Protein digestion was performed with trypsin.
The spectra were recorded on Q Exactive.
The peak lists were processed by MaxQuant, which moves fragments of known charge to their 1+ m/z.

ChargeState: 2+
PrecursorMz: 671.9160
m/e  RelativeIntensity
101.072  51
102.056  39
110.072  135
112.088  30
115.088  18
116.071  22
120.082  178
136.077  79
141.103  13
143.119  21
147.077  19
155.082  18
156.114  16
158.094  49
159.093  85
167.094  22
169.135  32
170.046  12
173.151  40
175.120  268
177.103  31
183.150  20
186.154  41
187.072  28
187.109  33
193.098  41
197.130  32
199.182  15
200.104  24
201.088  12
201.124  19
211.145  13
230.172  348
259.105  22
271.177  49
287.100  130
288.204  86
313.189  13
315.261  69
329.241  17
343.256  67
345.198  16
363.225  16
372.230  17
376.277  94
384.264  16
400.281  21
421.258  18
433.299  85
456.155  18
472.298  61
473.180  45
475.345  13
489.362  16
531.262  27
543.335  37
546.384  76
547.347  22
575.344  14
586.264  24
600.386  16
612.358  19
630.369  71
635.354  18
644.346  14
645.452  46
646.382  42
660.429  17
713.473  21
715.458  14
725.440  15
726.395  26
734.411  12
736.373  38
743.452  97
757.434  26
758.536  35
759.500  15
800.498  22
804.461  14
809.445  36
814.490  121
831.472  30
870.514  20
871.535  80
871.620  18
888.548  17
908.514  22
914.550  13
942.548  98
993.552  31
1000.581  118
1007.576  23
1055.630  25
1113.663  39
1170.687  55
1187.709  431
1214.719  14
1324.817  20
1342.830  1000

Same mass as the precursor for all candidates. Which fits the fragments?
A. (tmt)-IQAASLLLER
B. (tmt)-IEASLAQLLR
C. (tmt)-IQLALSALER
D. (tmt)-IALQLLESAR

B. Per candidate, the matched b and y ions number 3 for A, 15 for B, 3 for C and 3 for D.

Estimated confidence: confident, 99%
Peak labels: 101.072: imm(Q) | 102.056: imm(E) | 112.088: imm(R-NH3) | 158.094: y1-NH3 | 175.120: y1 | 230.172: intact tag | 271.177: y2-NH3 | 288.204: y2 | 313.189: LAQ internal | 315.261: a1 | 343.256: b1 | 384.264: y3-NH3 | 472.298: b2 | 543.335: b3 | 600.386: y5 | 612.358: b4-H2O | 630.369: b4 | 713.473: y6 | 715.458: a5 | 725.440: b5-H2O | 743.452: b5 | 800.498: y7 | 814.490: b6 | 871.535: y8 | 914.550: a7 | 942.548: b7 | 1000.581: y9 | 1055.630: b8 | 1342.830: precursor